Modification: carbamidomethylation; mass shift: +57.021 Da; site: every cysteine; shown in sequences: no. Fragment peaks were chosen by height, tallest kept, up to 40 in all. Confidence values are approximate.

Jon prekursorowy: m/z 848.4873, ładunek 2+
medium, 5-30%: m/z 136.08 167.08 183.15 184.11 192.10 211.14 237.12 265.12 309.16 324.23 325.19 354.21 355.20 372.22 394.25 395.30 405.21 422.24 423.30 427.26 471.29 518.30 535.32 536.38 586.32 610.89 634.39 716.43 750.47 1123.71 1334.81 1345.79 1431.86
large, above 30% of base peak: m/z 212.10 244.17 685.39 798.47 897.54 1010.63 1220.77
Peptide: YTPNPLLVIVDVQPK - confident
PTMs: none | Molecular formula: C80H130N18O22 | Monoisotopic mass: 1694.9607 Da | Precursor error: -0.4 ppm | Bonds covered: 12 of 14 | Protein match: MPN domain-containing protein (FUG_LOCUS296858, A0A2H3H4D1) | Location: 122-136 | Neutral mass: 1694.960 Da | Order not fixed by the main ion series: Y1-T2, P14-K15
Matched peaks:
m/z 136.08: Imm-Y
m/z 183.15: internal PL-CO
m/z 184.11: internal PN-CO
m/z 211.14: internal PL
m/z 212.10: internal PN
m/z 237.12: a_2
m/z 244.17: y_2
m/z 265.12: b_2
m/z 309.16: internal PNP
m/z 324.23: internal PLL
m/z 325.19: internal NPL
m/z 354.21: y_3-H2O
m/z 355.20: y_3-NH3
m/z 372.22: y_3
m/z 422.24: internal PNPL
m/z 423.30: internal PLLV
m/z 427.26: internal VIVD
m/z 471.29: y_4
m/z 535.32: internal PNPLL
m/z 536.38: internal PLLVI
m/z 586.32: y_5
m/z 610.89: y_11^2
m/z 634.39: internal PNPLLV
m/z 685.39: y_6
m/z 716.43: y_13^2
m/z 798.47: y_7
m/z 897.54: y_8
m/z 1010.63: y_9
m/z 1123.71: y_10
m/z 1220.77: y_11
m/z 1334.81: y_12
m/z 1431.86: y_13

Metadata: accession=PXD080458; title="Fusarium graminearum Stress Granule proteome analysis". The specimen is from Fusarium graminearum. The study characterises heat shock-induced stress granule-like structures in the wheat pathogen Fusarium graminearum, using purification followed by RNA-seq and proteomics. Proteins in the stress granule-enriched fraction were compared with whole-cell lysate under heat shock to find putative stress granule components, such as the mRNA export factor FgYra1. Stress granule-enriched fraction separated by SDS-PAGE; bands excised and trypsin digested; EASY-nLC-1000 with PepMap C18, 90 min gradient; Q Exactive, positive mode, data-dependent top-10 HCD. Sample conditions: extract: stress granule-enriched fraction. The proteins had been digested by trypsin. The experiment used Q Exactive as its mass spectrometer.